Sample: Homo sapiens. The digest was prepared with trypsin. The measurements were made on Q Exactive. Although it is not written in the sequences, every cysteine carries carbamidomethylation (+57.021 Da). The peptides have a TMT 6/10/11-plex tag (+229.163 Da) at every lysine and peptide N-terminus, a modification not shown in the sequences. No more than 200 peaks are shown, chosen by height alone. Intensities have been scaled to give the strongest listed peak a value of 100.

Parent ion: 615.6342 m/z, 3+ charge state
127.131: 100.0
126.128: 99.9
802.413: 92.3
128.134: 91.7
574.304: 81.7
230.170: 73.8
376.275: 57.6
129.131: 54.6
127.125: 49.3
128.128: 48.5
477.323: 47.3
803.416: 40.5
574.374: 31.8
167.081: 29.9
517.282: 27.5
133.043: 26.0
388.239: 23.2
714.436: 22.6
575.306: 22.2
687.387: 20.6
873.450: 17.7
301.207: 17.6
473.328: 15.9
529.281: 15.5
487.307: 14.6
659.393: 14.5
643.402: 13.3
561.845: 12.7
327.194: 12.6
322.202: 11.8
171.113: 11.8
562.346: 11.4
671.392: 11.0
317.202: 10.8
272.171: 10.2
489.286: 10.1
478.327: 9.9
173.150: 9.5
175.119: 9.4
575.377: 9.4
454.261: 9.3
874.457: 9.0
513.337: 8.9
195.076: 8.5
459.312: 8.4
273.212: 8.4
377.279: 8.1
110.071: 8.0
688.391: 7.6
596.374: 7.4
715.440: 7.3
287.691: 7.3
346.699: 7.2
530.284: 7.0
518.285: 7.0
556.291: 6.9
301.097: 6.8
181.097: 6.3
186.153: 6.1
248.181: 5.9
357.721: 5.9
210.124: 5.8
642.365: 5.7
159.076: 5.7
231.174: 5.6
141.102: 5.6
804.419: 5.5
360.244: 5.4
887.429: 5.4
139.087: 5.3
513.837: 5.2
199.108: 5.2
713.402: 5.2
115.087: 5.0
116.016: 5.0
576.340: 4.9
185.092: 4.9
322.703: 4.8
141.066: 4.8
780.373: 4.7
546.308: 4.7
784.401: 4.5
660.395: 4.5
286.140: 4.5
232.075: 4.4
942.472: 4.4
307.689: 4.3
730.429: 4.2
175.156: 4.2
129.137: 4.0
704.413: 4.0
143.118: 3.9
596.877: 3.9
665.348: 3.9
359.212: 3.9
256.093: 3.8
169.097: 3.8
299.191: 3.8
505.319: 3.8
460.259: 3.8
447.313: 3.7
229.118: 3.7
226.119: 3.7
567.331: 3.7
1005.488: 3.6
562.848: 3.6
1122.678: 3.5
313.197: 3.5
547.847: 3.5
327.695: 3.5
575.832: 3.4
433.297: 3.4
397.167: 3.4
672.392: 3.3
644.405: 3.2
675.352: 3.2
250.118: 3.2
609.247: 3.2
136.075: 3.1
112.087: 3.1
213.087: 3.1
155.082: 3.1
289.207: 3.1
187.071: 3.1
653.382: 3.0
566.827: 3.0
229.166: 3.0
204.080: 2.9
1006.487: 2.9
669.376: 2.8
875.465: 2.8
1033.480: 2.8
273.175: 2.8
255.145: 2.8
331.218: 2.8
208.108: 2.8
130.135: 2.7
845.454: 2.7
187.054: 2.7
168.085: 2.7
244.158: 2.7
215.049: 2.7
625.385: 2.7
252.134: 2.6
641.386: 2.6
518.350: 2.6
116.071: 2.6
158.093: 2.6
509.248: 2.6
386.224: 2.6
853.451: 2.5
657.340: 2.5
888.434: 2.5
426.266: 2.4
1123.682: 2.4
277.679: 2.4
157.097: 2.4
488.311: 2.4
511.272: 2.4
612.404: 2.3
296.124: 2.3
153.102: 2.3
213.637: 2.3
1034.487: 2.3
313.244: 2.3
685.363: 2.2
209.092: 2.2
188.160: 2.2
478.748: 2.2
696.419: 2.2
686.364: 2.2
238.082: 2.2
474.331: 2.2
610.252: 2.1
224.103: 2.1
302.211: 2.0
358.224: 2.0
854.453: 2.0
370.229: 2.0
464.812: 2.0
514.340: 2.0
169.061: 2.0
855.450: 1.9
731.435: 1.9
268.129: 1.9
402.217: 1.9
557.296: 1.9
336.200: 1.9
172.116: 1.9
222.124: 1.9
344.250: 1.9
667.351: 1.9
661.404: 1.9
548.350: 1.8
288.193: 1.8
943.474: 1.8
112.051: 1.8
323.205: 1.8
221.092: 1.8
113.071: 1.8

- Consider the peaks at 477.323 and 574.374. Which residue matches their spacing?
  Peak-to-peak difference 97.051; matches proline (P), residue mass 97.053.

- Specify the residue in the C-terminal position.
  That is lysine (K).

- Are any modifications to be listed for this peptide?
  Yes, list phosphorylation on S10.

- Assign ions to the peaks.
  reporter ion	126.128
reporter ion	127.125
reporter ion	127.131
reporter ion	128.128
reporter ion	128.134
reporter ion	129.131
reporter ion	129.137
reporter ion	130.135
imm. C(cam)	133.043
GL-CO internal	143.118
EG-CO internal	159.076
EG-H2O internal	169.061
GL internal	171.113
GL internal isotope	172.116
PT-H2O internal	181.097
EG internal	187.071
PT internal	199.108
AC-CO internal	204.080
LD internal	229.118
tag ion	230.170
tag ion isotope	231.174
AC internal	232.075
a1	273.212
GLD internal	286.140
y3 2+	287.691
y3 2+ isotope	288.193
b1	301.207
b1 isotope	302.211
y4-H3PO4 2+	322.202
y4-H3PO4 2+ isotope	322.703
y4-H3PO4 2+ 2nd isotope	323.205
y5-H3PO4 2+	357.721
y5-H3PO4 2+ isotope	358.224
a2	360.244
b2-H2O	370.229
y1	376.275
y1 isotope	377.279
b2	388.239
y2-H2O	459.312
y2	477.323
y2 isotope	478.327
a3	489.286
b3	517.282
b3 isotope	518.285
a4	546.308
b4-H2O	556.291
b4-H2O isotope	557.296
b4	574.304
y3	574.374
b4 isotope	575.306
y3 isotope	575.377
y4-H3PO4	643.402
y4-H3PO4 isotope	644.405
a5	659.393
a5 isotope	660.395
a5 2nd isotope	661.404
b5-H2O	669.376
b5	687.387
b5 isotope	688.391
y5-H3PO4	714.436
y5-H3PO4 isotope	715.440
b6-H2O	784.401
b6	802.413
b6 isotope	803.416
b6 2nd isotope	804.419
a7	845.454
b7	873.450
b7 isotope	874.457
b7 2nd isotope	875.465
a8	1005.488
a8 isotope	1006.487
b8	1033.480
b8 isotope	1034.487

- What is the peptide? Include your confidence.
    ASEGLDACAS[+79.9663]PTK | 99%